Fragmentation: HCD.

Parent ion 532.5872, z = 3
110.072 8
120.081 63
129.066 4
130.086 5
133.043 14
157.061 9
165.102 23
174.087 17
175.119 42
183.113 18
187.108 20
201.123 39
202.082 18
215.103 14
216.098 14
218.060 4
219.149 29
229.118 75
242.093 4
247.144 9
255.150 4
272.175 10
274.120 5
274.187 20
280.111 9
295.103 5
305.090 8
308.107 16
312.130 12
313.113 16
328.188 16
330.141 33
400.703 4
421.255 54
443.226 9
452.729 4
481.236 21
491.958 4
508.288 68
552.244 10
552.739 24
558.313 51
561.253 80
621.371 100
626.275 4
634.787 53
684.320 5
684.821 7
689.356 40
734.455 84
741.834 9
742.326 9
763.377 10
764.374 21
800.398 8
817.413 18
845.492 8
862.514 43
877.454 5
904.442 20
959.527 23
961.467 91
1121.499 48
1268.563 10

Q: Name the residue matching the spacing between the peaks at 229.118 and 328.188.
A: The gap amounts to 99.070; the matching residue is valine (V) at residue mass 99.068.

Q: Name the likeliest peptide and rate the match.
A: {"LDVFC[Carbamidomethyl]GSQMHFVR": "very strong, 99%"}

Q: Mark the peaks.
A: 961.467 = y8, 561.253 = y9^2, 229.118 = b2, 120.081 = immonium F, 421.255 = y3, 634.787 = y10^2, 558.313 = y4, 1121.499 = y9, 175.119 = y1, 689.356 = y5, 201.123 = a2, 219.149 = internal-VF-CO, 552.739 = y9-NH3^2, 481.236 = y8^2, 904.442 = y7, 274.187 = y2, 187.108 = internal-DV-CO, 817.413 = y6, 328.188 = b3, 308.107 = internal-FC[Carbamidomethyl], 215.103 = internal-DV, 216.098 = internal-SQ, 133.043 = immonium C(cam), 552.244 = y9-H2O^2, 1268.563 = y10, 741.834 = y12^2, 280.111 = internal-FC[Carbamidomethyl]-CO, 247.144 = internal-VF, 110.072 = immonium H, 305.090 = internal-C[Carbamidomethyl]GS, 684.821 = y11^2 M+1, 684.320 = y11^2, 218.060 = internal-C[Carbamidomethyl]G, 452.729 = y7^2, 626.275 = y10-NH3^2